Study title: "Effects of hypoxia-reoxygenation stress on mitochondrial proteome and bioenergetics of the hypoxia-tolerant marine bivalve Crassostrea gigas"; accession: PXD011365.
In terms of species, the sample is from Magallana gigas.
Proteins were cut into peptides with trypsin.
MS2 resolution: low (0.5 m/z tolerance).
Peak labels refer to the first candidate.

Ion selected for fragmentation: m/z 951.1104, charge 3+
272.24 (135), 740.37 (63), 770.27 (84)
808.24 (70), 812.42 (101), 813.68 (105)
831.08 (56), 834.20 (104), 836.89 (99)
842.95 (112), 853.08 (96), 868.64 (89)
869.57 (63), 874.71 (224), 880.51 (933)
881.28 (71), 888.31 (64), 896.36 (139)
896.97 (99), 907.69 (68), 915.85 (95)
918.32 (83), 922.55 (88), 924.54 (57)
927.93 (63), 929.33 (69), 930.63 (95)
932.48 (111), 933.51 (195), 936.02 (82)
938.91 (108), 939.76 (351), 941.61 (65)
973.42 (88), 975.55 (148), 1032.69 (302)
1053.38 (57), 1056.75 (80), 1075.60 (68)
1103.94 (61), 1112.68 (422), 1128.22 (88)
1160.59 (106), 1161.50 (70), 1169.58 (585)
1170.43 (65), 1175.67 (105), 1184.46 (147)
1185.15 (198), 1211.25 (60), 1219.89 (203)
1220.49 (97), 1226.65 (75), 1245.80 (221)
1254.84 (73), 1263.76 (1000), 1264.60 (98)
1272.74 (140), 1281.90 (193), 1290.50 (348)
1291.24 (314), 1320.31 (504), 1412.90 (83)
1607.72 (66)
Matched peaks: y2 at 272.24 | y6 at 740.37 | y11 at 1226.65 | y15++ at 853.08 | y16++ at 896.36 | y17++ at 939.76 | y18++ at 975.55 | y19++ at 1032.69 | y21++ at 1169.58 | y22++ at 1219.89 | y23++ at 1263.76 | y23+++ at 842.95 | y24++ at 1320.31 | y24+++ at 880.51 | y25+++ at 918.32 | b9 at 973.42 | b20++ at 1056.75 | b24++ at 1290.50 | y21-H2O++ at 1160.59 | y22-H2O++ at 1211.25 | b7-H2O at 770.27 | b15-H2O at 1607.72 | b15++ or y22+++ at 813.68 | y10 or y20++ at 1112.68
Peptide matches:
* VILSTNC[Carbamidomethyl]NASSSDYINASTITDHDPR (very strong)
Modified residues: carbamidomethylation on C7; Elemental formula: C117H187N35O46S; Monoisotopic mass: 2850.3090 Da; Measured neutral mass: 2850.309 Da; Residues whose order the peaks leave open: N6-C7, S12-I15, N16-I20, T21-D24, P25-R26